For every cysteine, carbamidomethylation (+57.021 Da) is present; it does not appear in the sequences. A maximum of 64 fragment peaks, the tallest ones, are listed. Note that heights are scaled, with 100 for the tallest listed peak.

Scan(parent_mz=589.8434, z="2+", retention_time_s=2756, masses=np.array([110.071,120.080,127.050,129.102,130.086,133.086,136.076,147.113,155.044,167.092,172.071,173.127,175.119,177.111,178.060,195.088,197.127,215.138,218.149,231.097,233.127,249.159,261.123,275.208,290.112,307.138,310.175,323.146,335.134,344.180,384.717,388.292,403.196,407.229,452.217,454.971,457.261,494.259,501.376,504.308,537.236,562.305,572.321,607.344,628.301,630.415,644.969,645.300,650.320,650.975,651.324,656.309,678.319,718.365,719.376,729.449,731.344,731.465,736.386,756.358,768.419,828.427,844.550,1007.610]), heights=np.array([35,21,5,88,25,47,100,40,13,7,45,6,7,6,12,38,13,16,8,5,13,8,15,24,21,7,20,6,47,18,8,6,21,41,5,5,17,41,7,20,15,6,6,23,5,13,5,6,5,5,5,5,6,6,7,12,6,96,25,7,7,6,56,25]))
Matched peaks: y1-H2O 129.10 | y1-NH3 130.09 | imm(Y) 136.08 | y1 147.11 | b2-NH3 155.04 | b2 172.07 | internal LT-H2O 197.13 | internal LT 215.14 | internal TE 231.10 | y2 275.21 | a3 307.14 | b3 335.13 | internal LTE 344.18 | y3 388.29 | internal LTEL 457.26 | y4 501.38 | y8²⁺ 504.31 | y5 630.42 | y6 731.47 | y7 844.55 | y8 1007.61
Proposed sequence: GNYLTELLKK
Reliability: 99%
Modified residues: none; Elemental formula: C54H91N13O16; Calculated mass: 1177.6707 Da; Precursor error: +1.3 ppm; Intensity explained: 55%; Neutral mass: 1177.672 Da

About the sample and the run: Sample organism: Homo sapiens. The fragments were produced by HCD.